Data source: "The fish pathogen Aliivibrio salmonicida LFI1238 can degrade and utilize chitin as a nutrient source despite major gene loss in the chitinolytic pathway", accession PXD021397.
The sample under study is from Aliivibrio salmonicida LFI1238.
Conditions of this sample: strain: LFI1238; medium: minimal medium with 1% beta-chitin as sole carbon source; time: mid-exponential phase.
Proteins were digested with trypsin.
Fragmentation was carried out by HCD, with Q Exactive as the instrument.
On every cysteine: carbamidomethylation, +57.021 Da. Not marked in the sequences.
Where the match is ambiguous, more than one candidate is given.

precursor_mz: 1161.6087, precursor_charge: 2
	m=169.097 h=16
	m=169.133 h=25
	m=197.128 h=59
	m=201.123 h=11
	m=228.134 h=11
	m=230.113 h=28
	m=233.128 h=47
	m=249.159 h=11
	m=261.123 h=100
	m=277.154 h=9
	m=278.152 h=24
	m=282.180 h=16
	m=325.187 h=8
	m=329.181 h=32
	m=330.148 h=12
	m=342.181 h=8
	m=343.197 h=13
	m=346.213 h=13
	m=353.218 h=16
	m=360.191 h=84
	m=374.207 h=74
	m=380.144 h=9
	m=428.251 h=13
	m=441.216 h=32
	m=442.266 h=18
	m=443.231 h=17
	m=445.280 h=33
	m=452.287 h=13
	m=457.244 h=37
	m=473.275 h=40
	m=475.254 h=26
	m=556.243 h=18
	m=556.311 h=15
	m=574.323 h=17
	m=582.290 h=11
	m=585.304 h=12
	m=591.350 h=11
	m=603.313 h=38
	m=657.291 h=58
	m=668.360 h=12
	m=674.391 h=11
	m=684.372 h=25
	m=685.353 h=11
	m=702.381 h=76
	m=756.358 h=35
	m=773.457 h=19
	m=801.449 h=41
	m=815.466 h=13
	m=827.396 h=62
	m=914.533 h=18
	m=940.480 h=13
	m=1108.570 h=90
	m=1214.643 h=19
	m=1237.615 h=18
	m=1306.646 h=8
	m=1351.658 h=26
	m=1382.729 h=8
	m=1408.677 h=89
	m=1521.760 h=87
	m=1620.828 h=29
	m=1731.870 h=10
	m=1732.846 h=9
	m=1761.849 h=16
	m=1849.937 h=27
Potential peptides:
1. VPYITQVLGNEPAIAVTDYMK | almost certain
PTMs: none | Formula: C106H168N24O32S | Calculated mass: 2321.1977 Da | Precursor error: +2.2 ppm | Intensity explained: 87% | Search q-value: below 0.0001 | Organism: Aliivibrio salmonicida | Residues the ladder does not order: V1-P2, P12-A13, M20-K21
Annotated peaks:
ion	m/z
y2-NH3	261.12
y10	1108.57
y13	1408.68
y14	1521.76
b3	360.19
b6	702.38
int PYI	374.21
y7	827.40
b2	197.13
y5	657.29
b7	801.45
b4	473.28
int PYITQ	603.31
y6	756.36
a4	445.28
y3	441.22
int TQV	329.18
y15	1620.83
int TQ	230.11
y17	1849.94
int PYIT	475.25
y12	1351.66
b6-H2O	684.37
a2	169.13
y2	278.15
b11	1214.64
a7	773.46
int ITQV	442.27
y11	1237.62
y4	556.24
b8	914.53
b5	574.32
int PAIA	353.22
int PAI	282.18
int PA	169.10
b5-H2O	556.31
y8	940.48
int ITQ	343.20
int PAIAV	452.29
int VT	201.12
int QV	228.13
b6-NH3	685.35
int YI-CO	249.16
a6	674.39
y16-NH3	1731.87
int YI	277.15
int TDY	380.14
int ITQ-H2O	325.19
b13	1382.73
b3-H2O	342.18